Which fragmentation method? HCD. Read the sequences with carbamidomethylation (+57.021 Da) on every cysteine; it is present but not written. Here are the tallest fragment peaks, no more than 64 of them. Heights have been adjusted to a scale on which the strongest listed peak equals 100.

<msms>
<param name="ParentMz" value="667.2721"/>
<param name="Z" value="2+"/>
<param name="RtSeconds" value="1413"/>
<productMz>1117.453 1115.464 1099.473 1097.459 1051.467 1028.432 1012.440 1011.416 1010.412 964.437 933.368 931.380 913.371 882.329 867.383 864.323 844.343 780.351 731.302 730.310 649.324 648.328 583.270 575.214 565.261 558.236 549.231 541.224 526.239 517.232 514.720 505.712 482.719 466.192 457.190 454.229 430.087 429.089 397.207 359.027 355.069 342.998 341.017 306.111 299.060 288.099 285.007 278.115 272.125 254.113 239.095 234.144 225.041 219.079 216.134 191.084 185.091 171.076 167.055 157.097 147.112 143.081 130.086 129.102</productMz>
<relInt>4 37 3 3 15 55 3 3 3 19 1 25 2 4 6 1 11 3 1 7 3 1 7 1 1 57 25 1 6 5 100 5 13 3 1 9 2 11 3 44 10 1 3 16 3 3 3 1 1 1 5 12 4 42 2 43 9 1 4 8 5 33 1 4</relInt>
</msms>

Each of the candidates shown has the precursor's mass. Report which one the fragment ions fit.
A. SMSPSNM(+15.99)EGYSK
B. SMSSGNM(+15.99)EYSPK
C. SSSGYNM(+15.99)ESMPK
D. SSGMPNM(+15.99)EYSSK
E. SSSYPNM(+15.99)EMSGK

A, i.e. SMSPSNM(+15.99)EGYSK. Matched b and y ions: 15 for A, 7 for B, 1 for C, 2 for D and 1 for E.

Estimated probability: 99%
Fragment ions: 147.112 (y(1) +K), 234.144 (y(2) +S), 397.207 (y(3) +Y), 454.229 (y(4) +G), 583.270 (y(5) +E), 730.310 (y(6) +M(+15.99)), 844.343 (y(7) +N), 931.380 (y(8) +S), 466.192 (y(8)^2), 1028.432 (y(9) +P), 514.720 (y(9)^2), 1115.464 (y(10) +S), 558.236 (y(10)^2), 219.079 (b(2) +SM), 306.111 (b(3) +S), 129.102 (y(1)-18), 130.086 (y(1)-17), 216.134 (y(2)-18), 565.261 (y(5)-18), 780.351 (y(7)-64), 867.383 (y(8)-64), 913.371 (y(8)-18), 457.190 (y(8)-18^2), 964.437 (y(9)-64), 482.719 (y(9)-64^2), 505.712 (y(9)-18^2), 1051.467 (y(10)-64), 1097.459 (y(10)-18), 526.239 (y(10)-64^2), 549.231 (y(10)-18^2), 288.099 (b(3)-18), 191.084 (a(2)), 278.115 (a(3)), 157.097 (internal-SP-28), 185.091 (internal-SP), 254.113 (internal-SPS-18), 272.125 (internal-SPS), 575.214 (internal-PSNM(+15.99)E)